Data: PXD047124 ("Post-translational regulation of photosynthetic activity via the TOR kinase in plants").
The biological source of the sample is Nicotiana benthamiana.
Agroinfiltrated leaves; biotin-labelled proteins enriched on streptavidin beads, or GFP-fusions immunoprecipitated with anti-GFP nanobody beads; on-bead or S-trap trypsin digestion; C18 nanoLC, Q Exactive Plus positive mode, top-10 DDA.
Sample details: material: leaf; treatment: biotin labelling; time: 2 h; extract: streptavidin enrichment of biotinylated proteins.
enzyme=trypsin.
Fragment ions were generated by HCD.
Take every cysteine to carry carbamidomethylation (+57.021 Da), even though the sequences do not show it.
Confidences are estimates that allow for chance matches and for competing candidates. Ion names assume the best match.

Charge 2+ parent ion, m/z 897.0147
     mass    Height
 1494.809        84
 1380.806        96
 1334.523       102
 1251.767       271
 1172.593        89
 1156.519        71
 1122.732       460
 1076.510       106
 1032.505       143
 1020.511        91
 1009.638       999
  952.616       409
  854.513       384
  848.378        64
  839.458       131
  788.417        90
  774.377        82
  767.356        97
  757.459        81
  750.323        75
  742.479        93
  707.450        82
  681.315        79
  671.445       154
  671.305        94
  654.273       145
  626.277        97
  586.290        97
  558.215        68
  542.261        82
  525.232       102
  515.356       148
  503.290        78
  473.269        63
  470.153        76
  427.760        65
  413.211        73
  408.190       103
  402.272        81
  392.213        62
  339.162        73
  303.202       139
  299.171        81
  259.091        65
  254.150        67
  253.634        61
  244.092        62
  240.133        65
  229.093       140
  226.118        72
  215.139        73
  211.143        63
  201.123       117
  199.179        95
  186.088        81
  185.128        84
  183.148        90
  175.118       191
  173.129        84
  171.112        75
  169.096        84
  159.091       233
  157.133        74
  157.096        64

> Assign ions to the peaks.
157.096: int. GV
157.133: a2
171.112: int. LG
183.148: int. PL-28
185.128: b2
186.088: int. AN
211.143: int. PL
229.093: int. NN
244.092: int. NE
259.091: int. EE
299.171: b3
303.202: y3
402.272: y4
413.211: b4
515.356: y5
525.232: b5-17
542.261: b5
654.273: b6-17
671.305: b6
671.445: y7
742.479: y8
767.356: b7-17
952.616: y10
1009.638: y11
1122.732: y12
1251.767: y13
1380.806: y14

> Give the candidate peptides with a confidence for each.
IANNEELGPLAGVLVGVK (prob. 0.99)

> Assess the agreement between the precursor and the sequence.
Error in ppm: +3.0 (calculated m/z 897.0120).

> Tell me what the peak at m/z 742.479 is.
The ion y8 accounts for m/z 742.479: the last 8 residues (AGVLVGVK), charge 1+.